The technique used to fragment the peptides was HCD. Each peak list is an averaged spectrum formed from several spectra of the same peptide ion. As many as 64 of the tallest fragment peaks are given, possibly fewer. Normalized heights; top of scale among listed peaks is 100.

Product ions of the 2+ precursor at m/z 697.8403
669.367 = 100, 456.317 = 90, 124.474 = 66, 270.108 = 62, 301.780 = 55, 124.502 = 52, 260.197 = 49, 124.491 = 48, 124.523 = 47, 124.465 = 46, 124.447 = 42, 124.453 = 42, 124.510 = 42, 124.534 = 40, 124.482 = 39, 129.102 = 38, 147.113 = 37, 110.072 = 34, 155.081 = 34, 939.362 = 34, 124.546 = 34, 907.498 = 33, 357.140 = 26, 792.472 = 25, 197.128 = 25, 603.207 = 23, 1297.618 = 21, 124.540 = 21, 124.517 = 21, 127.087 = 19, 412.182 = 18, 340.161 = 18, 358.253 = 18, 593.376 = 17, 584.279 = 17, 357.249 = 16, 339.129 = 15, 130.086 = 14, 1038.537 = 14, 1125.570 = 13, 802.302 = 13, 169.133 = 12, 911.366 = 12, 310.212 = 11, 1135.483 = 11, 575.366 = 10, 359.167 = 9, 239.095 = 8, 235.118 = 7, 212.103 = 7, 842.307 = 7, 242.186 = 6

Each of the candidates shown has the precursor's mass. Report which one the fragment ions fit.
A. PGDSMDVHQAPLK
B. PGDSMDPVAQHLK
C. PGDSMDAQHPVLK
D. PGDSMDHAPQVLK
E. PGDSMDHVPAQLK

Pick C, PGDSMDAQHPVLK.

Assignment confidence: 0.99
Peaks accounted for: 456.32 (y4); 270.11 (b3); 260.20 (y2); 129.10 (y1-H2O); 147.11 (y1); 110.07 (immonium H); 155.08 (b2); 939.36 (b9); 907.50 (y8); 357.14 (b4); 792.47 (y7); 603.21 (b6); 1297.62 (y12); 127.09 (a2); 593.38 (y5); 339.13 (b4-H2O); 130.09 (y1-NH3); 1038.54 (y9); 1125.57 (y10); 802.30 (b8); 911.37 (a9); 310.21 (int PVL); 1135.48 (b11); 242.19 (y2-H2O)